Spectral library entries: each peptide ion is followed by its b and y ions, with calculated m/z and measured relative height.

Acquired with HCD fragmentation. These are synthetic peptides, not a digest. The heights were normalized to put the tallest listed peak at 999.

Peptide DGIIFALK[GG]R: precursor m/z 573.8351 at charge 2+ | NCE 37
173.056 40 b2
175.119 140 y1
286.140 420 b3
374.727 10 y5(2+)
399.224 30 b4
417.257 80 y2
530.341 170 y3
601.378 509 y4
748.446 999 y5
861.531 470 y6

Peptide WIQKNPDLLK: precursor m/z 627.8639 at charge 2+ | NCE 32
147.113 719 y1
260.197 450 y2
300.171 569 b2
373.281 430 y3
414.253 30 y7(2+)
428.229 230 b3
441.727 130 b7(2+)
478.282 180 y8(2+)
488.308 70 y4
498.269 80 b8(2+)
534.824 350 y9(2+)
554.811 20 b9(2+)
556.324 60 b4
585.361 959 y5
670.367 230 b5
699.404 699 y6
827.499 729 y7
882.447 180 b7
955.557 999 y8
995.531 200 b8
1068.641 240 y9
1108.615 90 b9

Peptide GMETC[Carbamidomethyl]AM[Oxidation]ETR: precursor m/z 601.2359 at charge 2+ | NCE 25
175.119 160 y1
189.069 679 b2
276.167 200 y2
318.112 310 b3
392.160 160 y6(2+)
405.209 190 y3
419.159 180 b4
442.684 270 y7(2+)
507.205 310 y8(2+)
552.245 280 y4
572.725 60 y9(2+)
579.190 50 b5
623.282 599 y5
650.227 40 b6
783.312 679 y6
797.263 40 b7
884.360 999 y7
926.305 20 b8
1013.403 509 y8
1027.353 10 b9

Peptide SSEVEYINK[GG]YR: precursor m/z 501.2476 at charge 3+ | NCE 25
175.071 320 b2
175.119 90 y1
290.664 30 y3(2+)
304.114 130 b3
338.182 360 y2
347.685 130 y4(2+)
403.182 70 b4
404.227 110 y5(2+)
485.759 210 y6(2+)
532.225 120 b5
550.280 190 y7(2+)
580.320 240 y3
599.814 310 y8(2+)
664.336 270 y9(2+)
694.363 999 y4
707.852 130 y10(2+)
807.447 250 y5
970.510 200 y6
1099.553 110 y7

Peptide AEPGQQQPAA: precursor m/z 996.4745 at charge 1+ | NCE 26
161.092 20 y2
258.145 80 y3
386.203 70 y4
483.220 30 b5
514.262 40 y5
611.278 80 b6
739.337 480 b7
796.395 999 y8
836.390 30 b8
907.427 40 b9

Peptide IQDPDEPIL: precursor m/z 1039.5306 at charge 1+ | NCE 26
242.150 40 b2
245.186 20 y2
342.239 380 y3
357.177 120 b3
471.281 70 y4
569.257 50 b5
683.361 500 y6
698.299 999 b6
795.352 80 b7
798.388 320 y7
908.436 350 b8
926.447 20 y8

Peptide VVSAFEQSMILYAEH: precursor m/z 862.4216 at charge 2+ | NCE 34
156.077 999 y1
199.144 440 b2
285.119 180 y2
286.176 190 b3
356.156 290 y3
519.220 370 y4
632.304 310 y5
684.319 40 y11(2+)
745.388 130 y6
876.428 90 y7
963.460 220 y8
1091.519 50 y9
1220.562 90 y10
1367.630 60 y11
1525.699 60 y13

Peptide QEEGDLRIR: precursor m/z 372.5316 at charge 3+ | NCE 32
175.119 200 y1
222.656 20 y3(2+)
279.198 999 y4(2+)
288.203 120 y2
336.711 20 y5(2+)
365.222 170 y6(2+)
429.743 190 y7(2+)
444.304 10 y3
494.265 50 y8(2+)

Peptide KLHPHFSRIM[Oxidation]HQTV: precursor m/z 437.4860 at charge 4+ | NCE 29
110.071 999 immonium H
118.086 781 y1
190.126 26 b3(2+)
219.134 743 y2
242.186 128 b2
307.182 90 b5(2+)
335.191 51 b8(3+)
379.245 628 b3
421.897 51 b10(3+)
424.549 38 y10(3+)
456.900 384 y11(3+)
467.584 845 b11(3+)
484.251 26 y4
494.256 64 y8(2+)
502.283 38 b8(2+)
502.586 115 y12(3+)
510.270 423 b12(3+)
540.281 115 y13(3+)
543.953 218 b13(3+)
567.790 218 y9(2+)
632.343 179 b10(2+)
636.319 128 y10(2+)
684.846 243 y11(2+)
700.872 410 b11(2+)

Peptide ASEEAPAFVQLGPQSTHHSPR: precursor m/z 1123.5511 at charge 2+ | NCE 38
159.076 80 b2
175.119 140 y1
272.172 290 y2
288.119 80 b3
359.204 400 y3
417.162 290 b4
488.199 90 b5
496.263 340 y4
552.271 40 y10(2+)
585.251 40 b6
633.322 190 y5
656.289 80 b7
722.376 30 y13(2+)
734.369 140 y6
803.357 70 b8
821.401 160 y7
879.955 30 y16(2+)
1046.513 430 y9
1103.534 999 y10
1216.618 410 y11
1344.677 360 y12
1443.745 160 y13
1590.814 30 y14
1758.903 50 y16

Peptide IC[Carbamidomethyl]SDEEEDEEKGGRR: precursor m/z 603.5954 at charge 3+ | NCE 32
175.119 40 y1
274.122 110 b2
351.704 10 y6(2+)
416.225 90 y7(2+)
473.739 40 y8(2+)
538.260 50 y9(2+)
573.358 20 y5
602.781 70 y10(2+)
667.303 170 y11(2+)
724.816 160 y12(2+)
768.332 999 y13(2+)
831.443 20 y7
848.347 709 y14(2+)